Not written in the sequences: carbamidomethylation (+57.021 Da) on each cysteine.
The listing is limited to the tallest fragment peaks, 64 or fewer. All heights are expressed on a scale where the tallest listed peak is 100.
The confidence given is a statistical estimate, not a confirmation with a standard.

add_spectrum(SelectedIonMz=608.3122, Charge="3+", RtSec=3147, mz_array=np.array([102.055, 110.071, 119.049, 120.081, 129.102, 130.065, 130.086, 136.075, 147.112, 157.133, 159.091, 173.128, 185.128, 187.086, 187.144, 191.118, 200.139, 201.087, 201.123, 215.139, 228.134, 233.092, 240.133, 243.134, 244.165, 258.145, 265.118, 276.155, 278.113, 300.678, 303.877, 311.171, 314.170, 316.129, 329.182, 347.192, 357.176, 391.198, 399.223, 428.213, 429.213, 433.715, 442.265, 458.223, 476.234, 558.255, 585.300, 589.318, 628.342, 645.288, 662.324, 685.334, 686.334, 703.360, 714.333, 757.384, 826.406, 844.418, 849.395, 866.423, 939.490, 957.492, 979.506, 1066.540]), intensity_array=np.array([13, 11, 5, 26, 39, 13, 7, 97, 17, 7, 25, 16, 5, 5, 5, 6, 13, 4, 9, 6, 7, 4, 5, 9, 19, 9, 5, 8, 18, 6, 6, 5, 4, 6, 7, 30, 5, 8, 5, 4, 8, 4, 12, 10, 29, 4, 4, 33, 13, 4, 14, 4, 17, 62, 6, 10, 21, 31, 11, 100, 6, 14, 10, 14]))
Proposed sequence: AKELWQ(+0.98)SIYNLEAEK
Confidence in the match: confident, 99%
Chemical formula: C83H127N19O27 | Calculated mass: 1821.9149 Da | Precursor mass error: -0.1 ppm | Share of listed intensity explained: 81% | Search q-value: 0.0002 | Protein's organism: Homo sapiens | Observed mass: 1821.915 Da | Order not fixed by the main ion series: A1-K2
Annotation:
- y7, 866.423
- immonium Y, 136.075
- y6, 703.360
- y1-H2O, 129.102
- y5, 589.318
- b7, 844.418
- y3, 347.192
- y4, 476.234
- immonium W, 159.091
- b7-H2O, 826.406
- internal YN, 278.113
- y1, 147.112
- y6-NH3, 686.334
- internal SI-CO, 173.128
- y9, 1066.540
- immonium E, 102.055
- b5, 628.342
- b2, 200.139
- b4, 442.265
- y7-NH3, 849.395
- b6, 757.384
- y4-H2O, 458.223
- y8, 979.506
- y2-H2O, 258.145
- internal SI, 201.123
- internal EL, 243.134
- internal IYN, 391.198
- y2, 276.155
- internal ELW, 429.213
- y1-NH3, 130.086
- b3, 329.182
- internal NL, 228.134
- internal EL-CO, 215.139
- b8-H2O, 939.490
- internal WQ(+0.98), 316.129
- internal NLE, 357.176
- b3-H2O, 311.171
- y7 2+, 433.715
- internal LEA, 314.170
- internal NLEA, 428.213
- internal ELWQ(+0.98), 558.255
- internal EA, 201.087

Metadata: The sample is from Homo sapiens. Recorded for this sample: material: right atrium biopsy; clinical group: mitral valve regurgitation; fraction: 9. The digest was prepared with trypsin. Precursors were fragmented using HCD; instrument: Q Exactive.